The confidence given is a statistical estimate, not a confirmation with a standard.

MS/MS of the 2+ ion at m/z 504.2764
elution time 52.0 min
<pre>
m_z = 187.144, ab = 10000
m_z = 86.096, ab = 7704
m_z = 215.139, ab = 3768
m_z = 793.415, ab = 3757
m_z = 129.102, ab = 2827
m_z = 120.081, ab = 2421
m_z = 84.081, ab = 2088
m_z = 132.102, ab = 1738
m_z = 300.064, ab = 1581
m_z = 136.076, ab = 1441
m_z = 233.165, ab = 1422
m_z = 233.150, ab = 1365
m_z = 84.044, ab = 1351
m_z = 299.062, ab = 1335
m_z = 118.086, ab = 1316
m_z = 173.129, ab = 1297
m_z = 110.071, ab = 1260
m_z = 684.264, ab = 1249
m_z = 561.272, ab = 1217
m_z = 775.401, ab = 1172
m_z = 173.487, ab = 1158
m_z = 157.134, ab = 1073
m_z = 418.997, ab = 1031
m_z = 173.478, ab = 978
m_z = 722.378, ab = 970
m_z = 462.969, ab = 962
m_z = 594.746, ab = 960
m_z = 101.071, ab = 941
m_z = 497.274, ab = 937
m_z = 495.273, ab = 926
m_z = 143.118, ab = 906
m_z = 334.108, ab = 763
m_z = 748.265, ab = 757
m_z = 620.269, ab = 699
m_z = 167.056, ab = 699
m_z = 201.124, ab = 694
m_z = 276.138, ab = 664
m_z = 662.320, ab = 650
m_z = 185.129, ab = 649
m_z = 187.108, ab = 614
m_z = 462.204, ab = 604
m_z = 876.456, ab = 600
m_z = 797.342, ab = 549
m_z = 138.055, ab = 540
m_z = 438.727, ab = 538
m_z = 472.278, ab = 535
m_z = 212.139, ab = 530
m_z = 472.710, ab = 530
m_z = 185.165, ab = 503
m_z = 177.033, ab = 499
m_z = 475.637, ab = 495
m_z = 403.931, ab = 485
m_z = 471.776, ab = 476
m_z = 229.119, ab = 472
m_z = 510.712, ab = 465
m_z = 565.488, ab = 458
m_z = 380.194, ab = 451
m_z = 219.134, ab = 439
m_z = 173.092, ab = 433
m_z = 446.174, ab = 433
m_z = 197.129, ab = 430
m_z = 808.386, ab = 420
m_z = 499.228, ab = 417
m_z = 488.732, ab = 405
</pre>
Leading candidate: TLADM[+15.9949]KVTL
Reliability: firm
Other candidates: none close
PTMs: oxidation on M5
Formula: C43H78N10O15S
Calculated mass: 1006.5369 Da
Mass error: +1.4 ppm
Backbone bonds with an ion: 4 of 8
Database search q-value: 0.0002
Protein match: Microtubule cross-linking factor 2 (MTCL2, O94964)
Organism: Homo sapiens
Residues whose order the peaks leave open: T1-L2, D4-V7
Peak assignments:
132.102  y1
233.150  y2
722.378  y6
793.415  y7
215.139  b2
775.401  b7
876.456  b8
438.727  b8(2+)
197.129  b2-18
187.144  a2
472.278  prec-64(2+)
495.273  prec-18(2+)
157.134  LA-28 internal
173.129  VT-28 internal
185.129  LA internal
201.124  VT internal
276.138  M[+15.9949]K internal
334.108  ADM[+15.9949] internal
462.204  ADM[+15.9949]K internal
84.081  K-17 immonium
86.096  L/I immonium

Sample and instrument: The sample analysed here came from Homo sapiens. Sample conditions: run type: fraction series; strain: SK-N-MC expressing HLA-A*02:01; material: cells; health: Ewing sarcoma; treatment: interferon gamma; dose: 100 IU/mL; time: 24 h; extract: HLA class I peptides (bb7.2 immunoprecipitation); fraction: 3. The peptides under study were measured in the absence of a protease digestion step. Note that the data were acquired on Orbitrap Fusion with HCD fragmentation.